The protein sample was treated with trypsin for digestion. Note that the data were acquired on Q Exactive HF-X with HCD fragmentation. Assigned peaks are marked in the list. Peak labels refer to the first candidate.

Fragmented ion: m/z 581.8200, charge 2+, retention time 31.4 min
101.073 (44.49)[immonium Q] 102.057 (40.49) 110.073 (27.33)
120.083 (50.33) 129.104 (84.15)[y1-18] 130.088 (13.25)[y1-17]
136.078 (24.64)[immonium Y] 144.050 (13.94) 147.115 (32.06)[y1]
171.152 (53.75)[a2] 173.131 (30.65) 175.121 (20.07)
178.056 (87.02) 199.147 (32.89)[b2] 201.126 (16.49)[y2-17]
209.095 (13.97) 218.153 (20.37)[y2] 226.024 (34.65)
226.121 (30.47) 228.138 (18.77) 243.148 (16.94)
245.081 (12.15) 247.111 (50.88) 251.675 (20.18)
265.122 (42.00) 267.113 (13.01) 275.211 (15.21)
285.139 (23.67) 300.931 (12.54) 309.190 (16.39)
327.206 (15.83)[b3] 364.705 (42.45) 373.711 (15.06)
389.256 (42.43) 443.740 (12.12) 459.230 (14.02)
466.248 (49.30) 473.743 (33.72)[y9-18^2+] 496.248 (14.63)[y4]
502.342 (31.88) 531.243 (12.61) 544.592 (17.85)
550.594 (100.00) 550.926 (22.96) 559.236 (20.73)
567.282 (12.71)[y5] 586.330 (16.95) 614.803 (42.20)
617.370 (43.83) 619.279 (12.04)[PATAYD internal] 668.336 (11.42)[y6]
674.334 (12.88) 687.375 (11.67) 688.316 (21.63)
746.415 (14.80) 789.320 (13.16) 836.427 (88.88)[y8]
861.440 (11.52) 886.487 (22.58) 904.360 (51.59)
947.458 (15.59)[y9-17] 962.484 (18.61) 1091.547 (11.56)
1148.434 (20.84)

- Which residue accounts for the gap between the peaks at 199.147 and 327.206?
  The match is glutamine (Q): gap 128.059, residue mass 128.059.

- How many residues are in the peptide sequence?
  Number of residues: 11.

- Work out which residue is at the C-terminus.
  Lysine, i.e. K.

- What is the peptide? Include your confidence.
  VVQPATAYDAK (confidence 99%)

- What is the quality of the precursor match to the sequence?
  Since the calculated m/z is 581.8088, the error works out to +19.3 ppm.

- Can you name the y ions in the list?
  y1, y2, y4, y5, y6 and y8.